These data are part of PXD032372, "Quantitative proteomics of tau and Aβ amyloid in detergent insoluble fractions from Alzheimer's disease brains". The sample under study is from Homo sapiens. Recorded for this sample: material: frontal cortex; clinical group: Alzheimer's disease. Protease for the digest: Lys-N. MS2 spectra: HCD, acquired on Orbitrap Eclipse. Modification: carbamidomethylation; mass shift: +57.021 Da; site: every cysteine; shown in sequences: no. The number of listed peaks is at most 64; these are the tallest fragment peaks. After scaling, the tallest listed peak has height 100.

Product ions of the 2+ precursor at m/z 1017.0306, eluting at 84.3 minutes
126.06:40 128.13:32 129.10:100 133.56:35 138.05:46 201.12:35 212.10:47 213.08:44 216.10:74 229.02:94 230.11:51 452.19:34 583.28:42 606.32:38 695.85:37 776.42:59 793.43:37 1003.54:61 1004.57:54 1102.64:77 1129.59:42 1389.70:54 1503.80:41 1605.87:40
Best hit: KFTASAGIQVVGDDLTVTNP - fairly high
Elemental formula: C89H145N23O31
Calculated mass: 2032.0477 Da
Backbone bonds with an ion: 7 of 19
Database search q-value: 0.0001
Taxon: Homo sapiens
Observed mass: 2032.047 Da
Assigned peaks: 230.11 -> y(2) | 1129.59 -> y(11) | 606.32 -> b(6) | 776.42 -> b(8) | 1003.54 -> b(10) | 1102.64 -> b(11) | 1389.70 -> b(14) | 212.10 -> y(2)-H2O | 213.08 -> y(2)-NH3 | 793.43 -> b(16)-H2O++ | 216.10 -> internal SAG